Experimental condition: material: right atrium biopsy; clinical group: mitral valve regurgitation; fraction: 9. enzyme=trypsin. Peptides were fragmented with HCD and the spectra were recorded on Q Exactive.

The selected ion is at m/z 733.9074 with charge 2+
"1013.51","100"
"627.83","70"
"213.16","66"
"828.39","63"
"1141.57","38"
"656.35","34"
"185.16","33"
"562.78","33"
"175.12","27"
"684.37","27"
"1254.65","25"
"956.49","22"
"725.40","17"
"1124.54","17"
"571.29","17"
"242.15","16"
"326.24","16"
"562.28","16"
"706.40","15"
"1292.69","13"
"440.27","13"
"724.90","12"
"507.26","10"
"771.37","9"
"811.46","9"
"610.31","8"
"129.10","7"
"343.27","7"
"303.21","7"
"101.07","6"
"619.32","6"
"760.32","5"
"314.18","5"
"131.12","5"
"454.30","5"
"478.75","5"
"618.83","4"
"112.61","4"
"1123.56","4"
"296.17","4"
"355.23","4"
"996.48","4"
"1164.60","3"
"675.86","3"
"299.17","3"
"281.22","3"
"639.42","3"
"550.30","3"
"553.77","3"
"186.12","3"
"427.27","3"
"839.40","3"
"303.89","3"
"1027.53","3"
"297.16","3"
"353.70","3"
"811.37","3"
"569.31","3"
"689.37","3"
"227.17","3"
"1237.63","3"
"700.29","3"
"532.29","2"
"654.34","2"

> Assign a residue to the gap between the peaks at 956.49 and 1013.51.
The spacing comes out at 57.02. That corresponds to glycine (G), residue mass 57.02.

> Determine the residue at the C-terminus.
Arginine, written R.

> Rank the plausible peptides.
VLLQGKGDSEHKR
Estimated confidence: 99%

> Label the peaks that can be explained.
101.07 is imm(Q), 175.12 is y1, 185.16 is a2, 186.12 is internal GK, 213.16 is b2, 227.17 is internal LL, 242.15 is internal LQ, 299.17 is internal LQG, 303.21 is y2, 314.18 is internal QGK, 326.24 is b3, 355.23 is internal LLQ, 427.27 is internal LQGK, 440.27 is y3, 454.30 is b4, 478.75 is y8 2+, 507.26 is y9 2+, 562.28 is y10-H2O 2+, 562.78 is y10-NH3 2+, 569.31 is y4, 571.29 is y10 2+, 618.83 is y11-H2O 2+, 619.32 is y11-NH3 2+, 627.83 is y11 2+, 639.42 is b6, 656.35 is y5, 675.86 is y12-NH3 2+, 684.37 is y12 2+, 724.90 is precursor-H2O 2+, 725.40 is precursor-NH3 2+, 771.37 is y6, 811.37 is y7-NH3, 811.46 is b8, 828.39 is y7, 956.49 is y8, 996.48 is y9-NH3, 1013.51 is y9, 1027.53 is b10, 1123.56 is y10-H2O, 1124.54 is y10-NH3, 1141.57 is y10, 1164.60 is b11, 1237.63 is y11-NH3, 1254.65 is y11, 1292.69 is b12

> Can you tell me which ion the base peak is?
m/z 1013.51 is labelled y9, which refers to the last 9 residues (GKGDSEHKR), charge 1+.

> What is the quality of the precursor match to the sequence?
Error +0.1 ppm vs. calculated m/z 733.9073.

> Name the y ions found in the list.
y1, y2, y3, y4, y5, y6, y7, y8, y9, y10, y11 and y12.